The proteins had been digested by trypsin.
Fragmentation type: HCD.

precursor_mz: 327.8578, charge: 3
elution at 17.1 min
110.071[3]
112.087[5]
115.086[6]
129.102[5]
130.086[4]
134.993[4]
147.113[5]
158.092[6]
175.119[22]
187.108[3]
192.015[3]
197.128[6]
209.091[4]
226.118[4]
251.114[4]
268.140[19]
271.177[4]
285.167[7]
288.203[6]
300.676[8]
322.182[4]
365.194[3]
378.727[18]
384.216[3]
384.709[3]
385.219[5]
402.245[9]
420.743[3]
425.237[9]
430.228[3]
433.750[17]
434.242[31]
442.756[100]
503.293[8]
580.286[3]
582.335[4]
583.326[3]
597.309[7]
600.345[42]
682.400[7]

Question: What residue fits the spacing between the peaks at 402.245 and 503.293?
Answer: For a gap of 101.048, the match is threonine (T), with residue mass 101.048.

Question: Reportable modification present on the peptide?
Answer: No, there is none to report.

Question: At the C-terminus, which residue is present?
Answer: R, arginine.

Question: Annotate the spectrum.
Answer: y_1 +R (175.12), y_2 +L (288.20), y_3 +N (402.25), y_4 +T (503.29), y_5 +P (600.35), y_5²⁺ (300.68), y_6²⁺ +R (378.73), y_7²⁺ +Q (442.76), b_2 +PQ (226.12), y_1-NH3 (158.09), y_2-NH3 (271.18), y_3-NH3 (385.22), y_5-H2O (582.34), y_7-H2O²⁺ (433.75), y_7-NH3²⁺ (434.24), b_2-NH3 (209.09), b_3-NH3 (365.19), p-NH3³⁺ (322.18), internal-QR (285.17), immonium R-NH3 (112.09)

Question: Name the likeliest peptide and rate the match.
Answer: PQRPTNLR, probability 99%